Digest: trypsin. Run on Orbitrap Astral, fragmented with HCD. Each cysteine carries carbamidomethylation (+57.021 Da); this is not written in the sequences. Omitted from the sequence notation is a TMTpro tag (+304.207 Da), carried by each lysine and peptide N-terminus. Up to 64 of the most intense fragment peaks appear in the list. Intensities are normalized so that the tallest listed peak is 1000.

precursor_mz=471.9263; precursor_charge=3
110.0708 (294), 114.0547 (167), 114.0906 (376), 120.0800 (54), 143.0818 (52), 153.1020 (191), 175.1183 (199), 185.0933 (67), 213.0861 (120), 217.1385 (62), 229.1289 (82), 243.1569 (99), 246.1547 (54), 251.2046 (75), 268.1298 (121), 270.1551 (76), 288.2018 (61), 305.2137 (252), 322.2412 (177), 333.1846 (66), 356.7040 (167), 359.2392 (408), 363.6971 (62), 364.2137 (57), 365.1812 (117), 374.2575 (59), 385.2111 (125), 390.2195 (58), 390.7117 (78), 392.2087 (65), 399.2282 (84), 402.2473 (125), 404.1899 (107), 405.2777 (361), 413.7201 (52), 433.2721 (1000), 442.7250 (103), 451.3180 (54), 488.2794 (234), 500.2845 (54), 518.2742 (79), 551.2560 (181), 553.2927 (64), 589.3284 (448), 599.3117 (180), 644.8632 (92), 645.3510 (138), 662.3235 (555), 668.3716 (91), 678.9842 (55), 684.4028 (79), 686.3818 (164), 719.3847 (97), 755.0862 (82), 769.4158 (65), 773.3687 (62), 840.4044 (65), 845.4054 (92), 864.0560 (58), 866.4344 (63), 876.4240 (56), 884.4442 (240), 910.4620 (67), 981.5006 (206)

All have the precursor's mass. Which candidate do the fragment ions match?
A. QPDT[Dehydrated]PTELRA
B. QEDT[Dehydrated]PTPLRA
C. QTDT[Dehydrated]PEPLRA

The answer is A, QPDT[Dehydrated]PTELRA.

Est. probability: 0.90
Peak assignments: b1+ = 433.2721; y5+ = 589.3284; y3+ = 359.2392; a1+ = 405.2777; intact tag = 305.2137; y8+ = 884.4442; y4+ = 488.2794; y9+ = 981.5006; y6+ = 686.3818; b3+ = 645.3510; y7++ = 385.2111; int(PD) = 213.0861; y8++ = 442.7250; y6-H2O+ = 668.3716; y2-NH3+ = 229.1289; int(PD-CO) = 185.0933; y7+ = 769.4158; y8-H2O+ = 866.4344; int(TELR) = 500.2845; y2+ = 246.1547